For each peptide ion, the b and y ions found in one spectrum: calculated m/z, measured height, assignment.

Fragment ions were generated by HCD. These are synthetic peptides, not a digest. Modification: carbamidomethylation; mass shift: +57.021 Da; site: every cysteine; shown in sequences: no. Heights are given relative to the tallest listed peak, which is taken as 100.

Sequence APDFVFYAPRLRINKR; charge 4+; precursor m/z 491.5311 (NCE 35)
169.097 6 b2
175.119 27 y1
284.124 4 b3
303.214 1 y2
343.725 1 y5^2+
375.244 1 y9^3+
400.267 2 y6^2+
429.598 4 y10^3+
478.621 27 y11^3+
511.644 34 y12^3+
526.844 3 y8^2+
530.341 2 y4
560.667 66 y13^3+
562.362 5 y9^2+
599.009 100 y14^3+
631.360 15 y15^3+
643.894 13 y10^2+
717.428 26 y11^2+
766.962 8 y12^2+
840.496 2 y13^2+
898.010 1 y14^2+

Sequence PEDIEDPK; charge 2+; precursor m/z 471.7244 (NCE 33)
147.113 23 y1
227.103 16 b2
244.166 100 y2
342.130 33 b3
359.193 2 y3
455.214 8 b4
488.235 3 y4
584.256 5 b5
601.319 2 y5
699.283 20 b6
716.346 12 y6
845.389 10 y7

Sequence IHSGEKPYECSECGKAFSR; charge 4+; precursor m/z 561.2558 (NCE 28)
251.150 23 b2
338.182 2 b3
375.201 2 b7^2+
409.219 2 y3
413.205 7 y7^2+
480.257 9 y4
521.243 4 y9^2+
521.254 4 b9^2+
524.246 3 b5
530.894 7 y13^3+
573.592 3 y14^3+
601.258 6 y10^2+
601.269 6 b10^2+
616.607 1 y15^3+
635.614 9 y16^3+
664.624 100 y17^3+
665.779 6 y11^2+
709.306 3 b12^2+
710.311 7 y18^3+
747.311 6 y12^2+
795.837 16 y13^2+
825.404 3 y7

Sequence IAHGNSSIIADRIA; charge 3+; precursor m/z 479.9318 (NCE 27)
185.128 10 b2
203.139 25 y2
322.187 3 b3
329.698 13 y6^2+
334.162 6 b7^2+
359.240 10 y3
447.246 2 b9^2+
474.267 26 y4
493.252 4 b5
545.304 100 y5
580.284 5 b6
618.328 6 b12^2+
658.388 65 y6
667.316 29 b7
674.870 6 b13^2+
771.472 9 y7
780.400 32 b8

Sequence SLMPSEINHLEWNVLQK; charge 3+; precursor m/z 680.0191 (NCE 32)
147.113 13 y1
201.123 100 b2
275.171 20 y2
332.164 5 b3
388.255 23 y3
429.217 1 b4
487.324 6 y4
515.290 1 y8^2+
583.819 5 y9^2+
601.367 9 y5
640.841 5 y10^2+
697.383 6 y11^2+
761.904 7 y12^2+
787.446 15 y6
805.420 24 y13^2+
853.947 86 y14^2+
916.489 18 y7
919.467 15 y15^2+
1029.573 13 y8
1166.632 8 y9
1280.675 8 y10
1393.759 2 y11
1609.833 1 y13

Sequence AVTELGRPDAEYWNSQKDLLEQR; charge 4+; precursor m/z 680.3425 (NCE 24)
171.113 29 b2
175.119 1 y1
272.160 5 b3
303.178 3 y2
401.203 2 b4
432.220 1 y3
514.287 2 b5
527.267 1 y12^3+
545.304 1 y4
558.804 1 y9^2+
570.281 5 y13^3+
615.826 2 y10^2+
632.302 1 y15^3+
658.388 1 y5
664.653 1 y16^3+
708.865 1 y11^2+
716.687 1 y17^3+
727.410 1 b7
735.694 26 y18^3+
773.389 27 y19^3+
790.397 2 y12^2+
816.403 19 y20^3+
850.086 100 y21^3+
854.918 1 y13^2+
883.109 2 y22^3+
890.437 2 y14^2+
947.950 1 y15^2+
996.477 2 y16^2+